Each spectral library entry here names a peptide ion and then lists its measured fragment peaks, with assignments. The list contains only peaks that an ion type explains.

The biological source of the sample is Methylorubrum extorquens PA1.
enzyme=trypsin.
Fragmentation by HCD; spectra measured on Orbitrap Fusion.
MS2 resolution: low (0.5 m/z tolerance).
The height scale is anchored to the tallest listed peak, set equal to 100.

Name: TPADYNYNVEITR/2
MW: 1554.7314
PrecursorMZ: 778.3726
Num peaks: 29
136.23 27 immonium Y
171.12 59 a2
175.18 14 y1
199.11 44 b2
270.11 34 b3
276.16 27 y2
385.19 59 b4
386.17 14 b4+i
389.29 24 y3
518.32 65 y4
520.32 29 a5
530.26 15 b5-H2O
617.43 25 y5
644.26 20 b6-H2O
662.48 16 b6
679.45 14 y11²⁺
727.96 100 y12²⁺
731.47 73 y6
769.51 41 p-H2O²⁺
894.48 96 y7
895.52 27 y7+i
1008.55 95 y8
1009.66 35 y8+i
1171.68 91 y9
1172.72 31 y9+i
1286.73 92 y10
1287.60 23 y10+i
1357.74 51 y11
1358.67 43 y11+i
P(correct): 0.99

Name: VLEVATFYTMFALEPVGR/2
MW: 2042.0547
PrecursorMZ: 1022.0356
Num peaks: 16
185.23 15 a2
213.14 29 b2
232.16 15 y2
342.12 43 b3
413.27 18 a4
428.30 100 y4
441.40 12 b4
540.19 12 y5-NH3
557.31 27 y5
670.53 18 y6
741.43 23 y7
888.57 16 y8
972.87 12 y17²⁺
1120.66 16 y10
1283.73 30 y11
1284.83 15 y11+i
P(correct): 0.99

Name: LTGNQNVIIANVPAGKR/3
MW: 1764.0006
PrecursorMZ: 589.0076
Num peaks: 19
187.25 14 a2
215.19 17 b2
264.87 14 y5²⁺
303.16 14 y2
386.17 8 b4
406.76 20 y8²⁺
519.91 11 y10²⁺
528.40 100 y5
529.50 11 y5+i
583.38 10 p-H2O³⁺
709.36 16 b7-H2O
710.46 9 b7-H2O+i
727.36 27 b7
728.26 10 b7+i
741.52 26 y7
776.26 31 y15²⁺
812.62 22 y8
840.50 12 b8
925.59 21 y9
P(correct): 0.99